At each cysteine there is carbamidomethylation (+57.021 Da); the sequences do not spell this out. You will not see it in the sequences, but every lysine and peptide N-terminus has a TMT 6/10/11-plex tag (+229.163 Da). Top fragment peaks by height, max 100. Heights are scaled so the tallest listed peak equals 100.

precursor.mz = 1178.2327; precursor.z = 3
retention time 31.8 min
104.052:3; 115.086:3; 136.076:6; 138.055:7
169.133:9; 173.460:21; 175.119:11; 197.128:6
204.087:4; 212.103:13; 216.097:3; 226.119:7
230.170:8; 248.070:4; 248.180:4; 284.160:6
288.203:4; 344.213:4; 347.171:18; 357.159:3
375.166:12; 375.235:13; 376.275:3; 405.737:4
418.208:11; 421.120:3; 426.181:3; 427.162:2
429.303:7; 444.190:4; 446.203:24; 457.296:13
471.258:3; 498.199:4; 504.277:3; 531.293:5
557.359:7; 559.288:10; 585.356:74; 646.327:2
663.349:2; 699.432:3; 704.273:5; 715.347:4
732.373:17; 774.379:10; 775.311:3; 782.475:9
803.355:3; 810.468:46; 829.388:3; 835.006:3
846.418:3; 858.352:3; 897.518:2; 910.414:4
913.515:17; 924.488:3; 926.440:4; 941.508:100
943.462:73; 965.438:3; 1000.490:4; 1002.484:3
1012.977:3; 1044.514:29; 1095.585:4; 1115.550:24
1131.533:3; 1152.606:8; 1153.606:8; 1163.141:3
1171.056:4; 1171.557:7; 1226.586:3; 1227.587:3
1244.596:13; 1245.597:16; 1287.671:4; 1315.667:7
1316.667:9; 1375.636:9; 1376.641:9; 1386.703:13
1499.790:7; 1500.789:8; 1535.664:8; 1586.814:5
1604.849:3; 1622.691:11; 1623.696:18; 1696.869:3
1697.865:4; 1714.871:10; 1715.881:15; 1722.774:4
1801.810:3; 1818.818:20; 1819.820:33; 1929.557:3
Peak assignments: y1 at 175.119; y2 at 288.203; y3 at 375.235; y4 at 504.277; y6 at 732.373; y7 at 846.418; y8 at 943.462; y9 at 1044.514; y10 at 1115.550; y11 at 1244.596; y12 at 1375.636; y13 at 1535.664; y14 at 1622.691; y16 at 1818.818; b2 at 344.213; b3 at 457.296; b4 at 585.356; b6 at 810.468; b7 at 941.508; b9 at 1095.585; b10 at 1152.606; b11 at 1315.667; b12 at 1386.703; b13 at 1499.790; b14 at 1586.814; b15 at 1714.871; y6-17 at 715.347; y7-17 at 829.388; y8-17 at 926.440; y11-18 at 1226.586; b7-17 at 924.488; b15-18 at 1696.869; b15-17 at 1697.865; a3 at 429.303; a4 at 557.359; a6 at 782.475; a7 at 913.515; a11 at 1287.671; int. PV-28 at 169.133; int. PV at 197.128; int. PN at 212.103; int. SQ at 216.097; int. QP at 226.119; int. SC at 248.070; int. PVS at 284.160; int. PQM at 357.159; int. PGGY at 375.166; int. CME at 421.120; int. PVSC at 444.190; int. PGGYA at 446.203; int. PGGYAL at 559.288; int. PVSCME at 704.273; imm M at 104.052; imm Y at 136.076; tag ion at 230.170; b10+i at 1153.606; y11-18+i at 1227.587; y11+i at 1245.597; b11+i at 1316.667; y12+i at 1376.641; b13+i at 1500.789; y14+i at 1623.696; b15+i at 1715.881; y16+i at 1819.820
Possible identities:
1. GGIQPQMPGGYALSQPVSCMEATPNPMESLR [99%]
Formula: C147[13C]4H243N40[15N]O48S4
Precursor mass error: -1.7 ppm
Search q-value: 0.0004
Protein match: Stabilizer of axonemal microtubules 4 (SAXO4, Q7Z5V6)
Position in protein: 365-395
Organism: Homo sapiens
Neutral mass: 3531.676 Da
Order taken from the database: G1-G2, P5-Q6, P8-G9, P16-V17, P26-M27

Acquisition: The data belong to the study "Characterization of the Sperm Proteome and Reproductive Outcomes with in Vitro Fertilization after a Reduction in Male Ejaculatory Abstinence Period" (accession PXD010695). The analysed material came from Homo sapiens. Sperm proteins digested with trypsin; label-free LC-MS/MS proteomics and analysis of lysine modifications (trimethyl, butyryl, propionyl, malonyl). Experimental condition: material: sperm from semen; clinical group: normal. The digesting enzyme was trypsin. Spectra from Orbitrap Fusion, fragmentation method HCD.